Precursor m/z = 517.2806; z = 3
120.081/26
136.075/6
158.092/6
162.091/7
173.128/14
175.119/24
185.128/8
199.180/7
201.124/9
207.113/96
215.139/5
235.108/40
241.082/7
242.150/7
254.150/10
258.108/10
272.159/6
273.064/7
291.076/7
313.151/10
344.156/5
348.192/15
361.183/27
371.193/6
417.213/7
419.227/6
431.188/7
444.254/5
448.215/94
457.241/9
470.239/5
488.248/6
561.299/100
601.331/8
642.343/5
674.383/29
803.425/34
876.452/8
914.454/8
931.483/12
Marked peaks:
  175.119 y(1)
  361.183 y(3)
  448.215 y(4)
  561.299 y(5)
  674.383 y(6)
  803.425 y(7)
  931.483 y(8)
  235.108 b(2)
  348.192 b(3)
  419.227 b(4)
  876.452 b(8)
  158.092 y(1)-NH3
  344.156 y(3)-NH3
  431.188 y(4)-NH3
  914.454 y(8)-NH3
  457.241 y(8)-H2O++
  488.248 b(5)-H2O
  601.331 b(6)-H2O
  207.113 a(2)
  173.128 SL-CO internal
  185.128 LA internal
  201.124 SL internal
  242.150 LQ internal
  254.150 LAS-H2O internal
  258.108 QE internal
  272.159 LAS internal
  371.193 LQE internal
  120.081 imm. F
Best hit: SFLASLQEIISGER
Estimated confidence: 75%
Not ruled out: another sequence or form [25%]
Precursor neutral mass: 1548.820 Da

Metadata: In terms of species, the sample is from Nematostella vectensis. Enzymatic digestion was performed using trypsin. Fragmentation: HCD; instrument: Q Exactive.